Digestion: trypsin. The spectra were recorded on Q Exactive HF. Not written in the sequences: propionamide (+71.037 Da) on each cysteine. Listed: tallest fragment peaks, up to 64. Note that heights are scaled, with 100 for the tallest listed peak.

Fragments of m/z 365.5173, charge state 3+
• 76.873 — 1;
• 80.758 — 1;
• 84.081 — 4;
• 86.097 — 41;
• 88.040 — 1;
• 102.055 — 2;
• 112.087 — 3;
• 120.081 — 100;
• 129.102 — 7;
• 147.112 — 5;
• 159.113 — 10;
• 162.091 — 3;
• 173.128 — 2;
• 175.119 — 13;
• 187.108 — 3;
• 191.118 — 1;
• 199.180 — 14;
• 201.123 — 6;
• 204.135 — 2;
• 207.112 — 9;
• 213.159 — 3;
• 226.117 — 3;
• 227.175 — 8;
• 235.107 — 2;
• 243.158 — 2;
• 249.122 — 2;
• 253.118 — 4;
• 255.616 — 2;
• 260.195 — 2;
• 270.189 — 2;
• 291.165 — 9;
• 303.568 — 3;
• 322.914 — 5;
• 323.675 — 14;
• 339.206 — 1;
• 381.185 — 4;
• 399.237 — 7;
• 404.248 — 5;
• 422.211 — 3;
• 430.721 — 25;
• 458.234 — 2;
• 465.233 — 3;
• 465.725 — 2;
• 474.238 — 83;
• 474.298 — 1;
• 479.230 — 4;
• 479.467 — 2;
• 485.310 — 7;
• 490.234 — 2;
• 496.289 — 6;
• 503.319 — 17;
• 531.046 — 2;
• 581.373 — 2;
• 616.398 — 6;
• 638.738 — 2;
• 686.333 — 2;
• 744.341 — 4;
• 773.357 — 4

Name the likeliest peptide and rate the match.
FSVDRWER - secure

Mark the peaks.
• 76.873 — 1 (?);
• 80.758 — 1 (?);
• 84.081 — 4 (?);
• 86.097 — 41 (?);
• 88.040 — 1 (imm. D);
• 102.055 — 2 (imm. E);
• 112.087 — 3 (imm. R-NH3);
• 120.081 — 100 (imm. F);
• 129.102 — 7 (?);
• 147.112 — 5 (?);
• 159.113 — 10 (int SV-CO);
• 162.091 — 3 (?);
• 173.128 — 2 (?);
• 175.119 — 13 (y1);
• 187.108 — 3 (int SV);
• 191.118 — 1 (?);
• 199.180 — 14 (?);
• 201.123 — 6 (?);
• 204.135 — 2 (?);
• 207.112 — 9 (a2);
• 213.159 — 3 (?);
• 226.117 — 3 (?);
• 227.175 — 8 (?);
• 235.107 — 2 (b2);
• 243.158 — 2 (?);
• 249.122 — 2 (?);
• 253.118 — 4 (?);
• 255.616 — 2 (?);
• 260.195 — 2 (?);
• 270.189 — 2 (?);
• 291.165 — 9 (?);
• 303.568 — 3 (?);
• 322.914 — 5 (?);
• 323.675 — 14 (y4^2);
• 339.206 — 1 (?);
• 381.185 — 4 (y5^2);
• 399.237 — 7 (?);
• 404.248 — 5 (?);
• 422.211 — 3 (y6-NH3^2);
• 430.721 — 25 (y6^2);
• 458.234 — 2 (int SVDR);
• 465.233 — 3 (y7-H2O^2);
• 465.725 — 2 (y7-NH3^2);
• 474.238 — 83 (y7^2);
• 474.298 — 1 (?);
• 479.230 — 4 (?);
• 479.467 — 2 (?);
• 485.310 — 7 (?);
• 490.234 — 2 (y3);
• 496.289 — 6 (?);
• 503.319 — 17 (?);
• 531.046 — 2 (?);
• 581.373 — 2 (?);
• 616.398 — 6 (?);
• 638.738 — 2 (?);
• 686.333 — 2 (?);
• 744.341 — 4 (y5-NH3);
• 773.357 — 4 (?)